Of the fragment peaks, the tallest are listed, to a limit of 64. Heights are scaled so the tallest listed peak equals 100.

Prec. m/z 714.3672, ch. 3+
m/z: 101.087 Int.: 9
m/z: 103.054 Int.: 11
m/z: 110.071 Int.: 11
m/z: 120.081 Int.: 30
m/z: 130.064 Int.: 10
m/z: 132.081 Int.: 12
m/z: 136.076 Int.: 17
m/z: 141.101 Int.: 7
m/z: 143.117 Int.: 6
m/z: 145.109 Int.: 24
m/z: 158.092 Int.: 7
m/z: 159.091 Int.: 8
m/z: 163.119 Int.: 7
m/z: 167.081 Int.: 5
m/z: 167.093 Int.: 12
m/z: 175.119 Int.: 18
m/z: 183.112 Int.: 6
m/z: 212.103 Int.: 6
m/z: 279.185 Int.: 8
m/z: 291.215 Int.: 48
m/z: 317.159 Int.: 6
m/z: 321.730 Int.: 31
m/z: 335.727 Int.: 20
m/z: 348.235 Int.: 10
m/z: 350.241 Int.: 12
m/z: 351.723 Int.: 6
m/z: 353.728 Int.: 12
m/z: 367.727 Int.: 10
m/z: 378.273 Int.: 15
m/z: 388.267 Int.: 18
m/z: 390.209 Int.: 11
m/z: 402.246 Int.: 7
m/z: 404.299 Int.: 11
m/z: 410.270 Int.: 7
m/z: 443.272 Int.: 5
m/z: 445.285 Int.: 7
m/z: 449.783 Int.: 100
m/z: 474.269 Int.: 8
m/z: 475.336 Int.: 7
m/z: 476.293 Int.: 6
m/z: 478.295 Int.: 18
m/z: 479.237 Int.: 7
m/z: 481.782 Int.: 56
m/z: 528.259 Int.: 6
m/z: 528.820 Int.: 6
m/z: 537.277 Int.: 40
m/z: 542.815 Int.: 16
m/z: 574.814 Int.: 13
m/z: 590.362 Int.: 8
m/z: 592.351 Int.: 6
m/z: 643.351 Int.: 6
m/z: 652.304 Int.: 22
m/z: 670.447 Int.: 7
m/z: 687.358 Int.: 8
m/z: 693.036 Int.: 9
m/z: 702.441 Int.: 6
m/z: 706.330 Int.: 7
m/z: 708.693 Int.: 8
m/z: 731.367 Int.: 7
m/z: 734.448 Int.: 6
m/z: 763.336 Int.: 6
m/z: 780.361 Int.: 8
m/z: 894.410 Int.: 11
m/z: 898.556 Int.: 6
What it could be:
1) (itraq4)-M(ox)K(itraq4)GLIDE(cam)VNQDFTNR: probable
Matched intensity: 34%; Bond coverage: 9 of 14; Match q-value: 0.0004; Organism: Homo sapiens; Observed mass: 2140.080 Da; Residues whose order the peaks leave open: M1-L4, I5-D6, T13-N14
Assigned peaks:
immonium F: 120.081
cleaved tag: 145.109
y1-NH3: 158.092
y1: 175.119
b4 2+: 367.727
y3: 390.209
b6 2+: 481.782
y4: 537.277
b7 2+: 574.814
y5: 652.304
b4-CH4SO: 670.447
prec-CH4SO 3+: 693.036
prec-NH3 3+: 708.693
b4: 734.448
y6-NH3: 763.336
y6: 780.361
y7: 894.410
b6-CH4SO: 898.556

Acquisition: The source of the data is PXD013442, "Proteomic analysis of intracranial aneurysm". In terms of species, the sample is from Homo sapiens. Pooled tissue disrupted in liquid nitrogen, lysed in 0.5% SDS/100 mM TEAB, BCA assay; serum pooled and depleted with MARS-14 column; iTRAQ labelling; LC-MS/MS on LTQ Orbitrap. Conditions of this sample: material: brain vessel tissue; groups in itraq mix: control and three intracranial aneurysm subgroups (pooled). The peptides come from proteins digested with trypsin. Acquisition details: instrument LTQ Orbitrap, fragmentation HCD.